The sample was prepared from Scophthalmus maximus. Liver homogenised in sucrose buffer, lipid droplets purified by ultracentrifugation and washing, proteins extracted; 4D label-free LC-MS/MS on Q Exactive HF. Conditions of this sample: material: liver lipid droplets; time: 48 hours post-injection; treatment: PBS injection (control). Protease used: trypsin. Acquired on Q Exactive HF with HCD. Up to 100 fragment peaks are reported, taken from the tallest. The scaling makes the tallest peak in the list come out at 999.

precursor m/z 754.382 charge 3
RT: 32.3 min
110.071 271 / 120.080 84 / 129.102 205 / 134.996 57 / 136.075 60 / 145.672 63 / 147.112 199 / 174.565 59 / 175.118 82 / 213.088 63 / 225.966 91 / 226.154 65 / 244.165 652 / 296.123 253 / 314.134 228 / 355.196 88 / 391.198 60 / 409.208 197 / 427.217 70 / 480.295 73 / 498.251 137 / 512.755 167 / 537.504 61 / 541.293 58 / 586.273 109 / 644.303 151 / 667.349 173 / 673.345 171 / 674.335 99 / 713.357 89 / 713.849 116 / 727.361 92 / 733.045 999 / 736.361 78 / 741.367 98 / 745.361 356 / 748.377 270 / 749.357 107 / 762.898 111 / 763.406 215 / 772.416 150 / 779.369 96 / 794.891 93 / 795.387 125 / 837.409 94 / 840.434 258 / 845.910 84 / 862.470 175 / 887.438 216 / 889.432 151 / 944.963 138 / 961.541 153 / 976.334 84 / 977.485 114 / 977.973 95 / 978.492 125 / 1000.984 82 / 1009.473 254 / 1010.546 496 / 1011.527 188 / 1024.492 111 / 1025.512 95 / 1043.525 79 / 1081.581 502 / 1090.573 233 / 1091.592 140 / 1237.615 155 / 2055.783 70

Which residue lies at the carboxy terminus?
K, lysine.

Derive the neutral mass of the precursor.
Applying (m/z − 1.00728) × 3 yields 2260.124 Da.

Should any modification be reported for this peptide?
Yes. To be listed: cyclisation to pyroglutamate on the N-terminus and oxidation on M11.

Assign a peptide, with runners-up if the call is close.
(-17.03)-QLVARPDVVEM(+15.99)HDVTAQEPK [0.98]

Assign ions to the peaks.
{"H immonium": 110.071, "y1-H2O+": 129.102, "y1+": 147.112, "y2-H2O+": 226.154, "y2+": 244.165, "y3-H2O+": 355.196, "y9++": 512.755, "y10++": 586.273, "y6+": 673.345, "p-CH4SO+++": 733.045, "b13-H2O++": 736.361, "b13++": 745.361, "p-H2O+++": 748.377, "b7+": 763.406, "y7+": 772.416, "b14++": 794.891, "b14++ isotope": 795.387, "b8+": 862.470, "y8+": 887.438, "b17++": 944.963, "b9+": 961.541, "b18-NH3++": 1000.984, "b18++": 1009.473, "y9+": 1024.492, "b10+": 1090.573, "b11+": 1237.615}

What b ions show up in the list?
b7, b8, b9, b10, b11, b13, b14, b17 and b18.

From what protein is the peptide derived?
SAP domain-containing protein (F2P81_018208, A0A6A4S422), residues 468 to 487 (shared; other genes: 2).